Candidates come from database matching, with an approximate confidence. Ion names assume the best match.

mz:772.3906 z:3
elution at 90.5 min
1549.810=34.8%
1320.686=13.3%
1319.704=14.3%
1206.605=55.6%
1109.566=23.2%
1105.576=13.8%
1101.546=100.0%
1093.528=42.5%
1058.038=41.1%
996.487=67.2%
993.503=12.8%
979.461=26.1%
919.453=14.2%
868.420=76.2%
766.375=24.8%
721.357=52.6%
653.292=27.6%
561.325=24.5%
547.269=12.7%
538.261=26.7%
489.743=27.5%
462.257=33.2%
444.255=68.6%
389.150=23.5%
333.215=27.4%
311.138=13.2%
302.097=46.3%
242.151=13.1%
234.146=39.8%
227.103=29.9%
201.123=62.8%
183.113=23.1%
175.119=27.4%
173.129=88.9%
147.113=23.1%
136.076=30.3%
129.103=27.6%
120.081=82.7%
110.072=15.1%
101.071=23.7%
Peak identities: 101.071 (immonium Q), 110.072 (immonium H), 120.081 (immonium F), 129.103 (y1-H2O), 147.113 (y1), 173.129 (a2), 183.113 (b2-H2O), 201.123 (b2), 227.103 (internal PE), 234.146 (y2), 242.151 (internal LQ), 333.215 (y3), 389.150 (internal C(cam)VE), 462.257 (y4), 489.743 (y8-H2O²⁺), 538.261 (b10-H2O²⁺), 547.269 (b10²⁺), 561.325 (y5), 721.357 (y6), 766.375 (b7), 868.420 (y7), 979.461 (y8-NH3), 993.503 (y17²⁺), 996.487 (y8), 1058.038 (y18²⁺), 1093.528 (b10), 1101.546 (y19²⁺), 1109.566 (y9), 1206.605 (b11), 1319.704 (b12), 1549.810 (y13)
Candidates, best first:
#1 ISEEVAHPETLLQFC(cam)VEVSK: 0.99
Mods: carbamidomethylation on C15
Elemental formula: C102H163N25O34S
Monoisotopic mass: 2314.1515 Da
Mass error: -0.7 ppm
Share of listed intensity explained: 82%
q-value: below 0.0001
Residues whose order the peaks leave open: E4-H7, P8-T10

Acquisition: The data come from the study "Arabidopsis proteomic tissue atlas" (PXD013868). Sample from Arabidopsis thaliana. Atlas of the proteome and phosphoproteome of 30 tissues of Arabidopsis thaliana Col-0, with protein complex profiling by size-exclusion chromatography in leaf, flower and root, and a seed protein chase experiment with cycloheximide or MG132 over 8 to 24 h. Each sample was deeply fractionated offline, so runs are fractions of samples. Sample details: strain: Columbia-0; genotype: wild type. Protease for the digest: trypsin. The spectra come from Q Exactive HF, and fragmentation was by HCD.